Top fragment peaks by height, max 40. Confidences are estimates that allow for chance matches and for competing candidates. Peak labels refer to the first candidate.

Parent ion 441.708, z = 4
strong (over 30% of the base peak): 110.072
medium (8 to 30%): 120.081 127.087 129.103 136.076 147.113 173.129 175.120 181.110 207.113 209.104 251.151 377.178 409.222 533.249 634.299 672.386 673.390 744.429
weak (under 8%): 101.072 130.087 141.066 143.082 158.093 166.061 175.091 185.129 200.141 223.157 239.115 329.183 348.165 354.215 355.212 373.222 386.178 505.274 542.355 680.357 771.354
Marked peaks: 175.120 [y1 +R], 373.222 [y3 +PT], 533.249 [y4 +C[Carbamidomethyl]], 634.299 [y5 +T], 771.354 [y6 +H], 386.178 [y6^2+], 355.212 [y3-H2O], 377.178 [y6-H2O^2+], 158.093 [a2], 110.072 [imm(H)]
Putative peptide: ANIHLDDDVHTC[Carbamidomethyl]PTR
Probability correct: 0.90
Modifications: carbamidomethylation on C12; Calculated mass: 1762.8057 Da; Intensity explained: 38%; Protein: L-allo-threonine aldolase (thr-5, Q7SGH8); Residues: 221-235; Species: Neurospora crassa; Precursor neutral mass: 1762.803 Da; Order not fixed by the main ion series: A1-V9, P13-T14

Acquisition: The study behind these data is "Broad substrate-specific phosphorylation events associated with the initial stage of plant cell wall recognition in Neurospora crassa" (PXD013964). Sampled organism(s): Neurospora crassa. Enzyme used for proteolysis: trypsin. Data acquired on Q Exactive.